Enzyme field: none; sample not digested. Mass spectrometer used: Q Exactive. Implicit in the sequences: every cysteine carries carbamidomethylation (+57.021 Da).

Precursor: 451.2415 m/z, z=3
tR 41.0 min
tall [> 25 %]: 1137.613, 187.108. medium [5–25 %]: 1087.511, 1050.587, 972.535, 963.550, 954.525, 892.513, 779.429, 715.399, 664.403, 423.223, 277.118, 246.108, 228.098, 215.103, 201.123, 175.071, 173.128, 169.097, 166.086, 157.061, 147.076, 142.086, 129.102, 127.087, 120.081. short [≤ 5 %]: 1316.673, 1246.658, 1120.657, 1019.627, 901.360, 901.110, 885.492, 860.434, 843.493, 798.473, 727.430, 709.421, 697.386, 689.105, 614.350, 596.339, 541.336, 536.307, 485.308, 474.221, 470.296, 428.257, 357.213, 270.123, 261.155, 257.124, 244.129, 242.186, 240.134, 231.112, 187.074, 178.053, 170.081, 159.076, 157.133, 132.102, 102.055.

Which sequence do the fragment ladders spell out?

Since the precursor at m/z 451.2415 has charge 3+, its neutral mass is 1350.703 Da.

y series, C-terminal residue first, counted from water plus a proton (19.018):
y1 166.086: +147.068 = F
y3 423.223: +257.137 = a gap, perhaps E + K, or R + T
y4 536.307: +113.084 = L/I
y5 664.403: +128.096 = K
y6 779.429: +115.026 = D
y7 892.513: +113.084 = L/I
y8 963.550: +71.037 = A
y9 1050.587: +87.037 = S
y10 1137.613: +87.026 = S
Going from the last y ion to the whole peptide (MH+): 214.10 = a gap, perhaps D + V

So far the sequence reads <214.10>SSALDKL<257.137>F, with masses in place of the unread parts. Mass does not tell L from I, so L stands for either.

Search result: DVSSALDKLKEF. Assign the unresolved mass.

DV accounts for the 214.10 gap (calc. 214.095).
KE accounts for the 257.137 gap (calc. 257.138).
The peptide's calculated mass is 1350.703 Da.

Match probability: 99%
Matched peaks:
- 102.055: immonium E
- 120.081: immonium F
- 147.076: int(SS-CO)
- 157.061: int(SS-H2O)
- 159.076: int(SA)
- 166.086: y1
- 175.071: int(SS)
- 187.108: a2
- 215.103: b2
- 228.098: int(SSA-H2O)
- 242.186: int(KL)
- 244.129: int(DK)
- 246.108: int(SSA)
- 277.118: y2-H2O
- 357.213: int(LDK)
- 423.223: y3
- 470.296: int(LDKL)
- 485.308: int(DKLK)
- 536.307: y4
- 664.403: y5
- 779.429: y6
- 892.513: y7
- 963.550: y8
- 1050.587: y9
- 1137.613: y10